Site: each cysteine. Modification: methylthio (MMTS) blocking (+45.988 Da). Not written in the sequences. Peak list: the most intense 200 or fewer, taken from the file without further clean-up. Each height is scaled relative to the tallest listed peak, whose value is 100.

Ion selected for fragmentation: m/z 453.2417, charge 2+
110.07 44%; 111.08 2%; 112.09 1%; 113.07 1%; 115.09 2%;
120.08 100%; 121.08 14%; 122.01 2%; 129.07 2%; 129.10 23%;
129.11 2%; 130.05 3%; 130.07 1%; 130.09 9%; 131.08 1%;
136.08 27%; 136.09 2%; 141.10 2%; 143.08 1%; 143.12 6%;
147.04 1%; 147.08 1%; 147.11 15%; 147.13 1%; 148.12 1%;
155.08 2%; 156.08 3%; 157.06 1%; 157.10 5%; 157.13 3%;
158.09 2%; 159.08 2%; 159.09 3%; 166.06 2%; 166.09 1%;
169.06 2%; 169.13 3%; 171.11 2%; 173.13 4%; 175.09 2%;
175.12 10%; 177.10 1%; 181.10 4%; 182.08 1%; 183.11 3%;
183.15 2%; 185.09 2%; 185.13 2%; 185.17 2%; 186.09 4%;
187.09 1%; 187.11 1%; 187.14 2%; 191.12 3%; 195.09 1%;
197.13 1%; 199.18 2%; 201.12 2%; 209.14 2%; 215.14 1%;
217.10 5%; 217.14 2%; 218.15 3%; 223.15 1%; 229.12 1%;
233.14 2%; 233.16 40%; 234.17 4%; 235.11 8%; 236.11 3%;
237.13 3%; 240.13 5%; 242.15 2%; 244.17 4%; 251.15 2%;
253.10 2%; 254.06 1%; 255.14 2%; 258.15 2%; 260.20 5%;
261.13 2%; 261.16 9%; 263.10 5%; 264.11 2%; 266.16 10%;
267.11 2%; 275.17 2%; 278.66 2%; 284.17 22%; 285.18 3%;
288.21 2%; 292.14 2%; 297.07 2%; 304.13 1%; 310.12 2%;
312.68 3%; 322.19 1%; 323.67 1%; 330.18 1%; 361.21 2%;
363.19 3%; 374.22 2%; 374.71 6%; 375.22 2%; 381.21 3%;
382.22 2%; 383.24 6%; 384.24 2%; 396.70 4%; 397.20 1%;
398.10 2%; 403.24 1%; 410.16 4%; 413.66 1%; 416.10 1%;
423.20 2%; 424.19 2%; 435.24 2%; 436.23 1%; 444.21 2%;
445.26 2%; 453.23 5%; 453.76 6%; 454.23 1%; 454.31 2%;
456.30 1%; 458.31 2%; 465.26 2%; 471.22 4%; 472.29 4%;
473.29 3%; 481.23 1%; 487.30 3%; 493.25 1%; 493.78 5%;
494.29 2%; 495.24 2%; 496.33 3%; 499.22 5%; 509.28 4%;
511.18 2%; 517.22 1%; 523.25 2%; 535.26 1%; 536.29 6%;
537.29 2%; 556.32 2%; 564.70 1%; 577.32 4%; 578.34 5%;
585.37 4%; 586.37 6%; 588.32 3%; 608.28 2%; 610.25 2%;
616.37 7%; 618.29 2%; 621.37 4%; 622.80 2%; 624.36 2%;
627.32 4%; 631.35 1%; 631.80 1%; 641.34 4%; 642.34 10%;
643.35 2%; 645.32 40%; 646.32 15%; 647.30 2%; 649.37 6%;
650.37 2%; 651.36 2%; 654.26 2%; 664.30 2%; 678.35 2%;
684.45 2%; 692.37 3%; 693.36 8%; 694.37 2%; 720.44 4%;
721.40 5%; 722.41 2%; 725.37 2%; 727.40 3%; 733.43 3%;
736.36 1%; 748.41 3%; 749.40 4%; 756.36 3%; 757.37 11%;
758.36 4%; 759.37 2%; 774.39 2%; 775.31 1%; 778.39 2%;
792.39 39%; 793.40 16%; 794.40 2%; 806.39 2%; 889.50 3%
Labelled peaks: 120.08 F immonium, 110.07 H immonium, 645.32 y(5), 233.16 a(2), 792.39 y(6), 129.10 y(1)-18, 284.17 y(2), 793.40 y(6) isotope, 646.32 y(5) isotope, 147.11 y(1), 121.08 F immonium isotope, 266.16 y(2)-18, 130.09 y(1)-17, 261.16 b(2), 383.24 y(3), 499.22 int CLVH, 234.17 a(2) isotope, 410.16 b(3), 396.70 y(6)^2, 237.13 int VH, 496.33 y(4), 285.18 y(2) isotope, 297.07 int FC, 111.08 H immonium isotope, 794.40 y(6) 2nd isotope, 759.37 b(6), 209.14 int VH-28, 384.24 y(3) isotope, 397.20 y(6)^2 isotope, 148.12 y(1) isotope
Peptide: IFCLVHK
Conf.: 0.99
Modified residues: only the fixed ones; Chemical formula: C42H68N10O8S2; Theoretical neutral mass: 904.4663 Da; Share of listed intensity explained: 48%; Backbone bonds with an ion: 6 of 6; Precursor neutral mass: 904.469 Da

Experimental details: The sample under study is from Rattus norvegicus. The protein sample was treated with trypsin for digestion. For these measurements the instrument was Orbitrap Exploris 480 and fragmentation was done by HCD.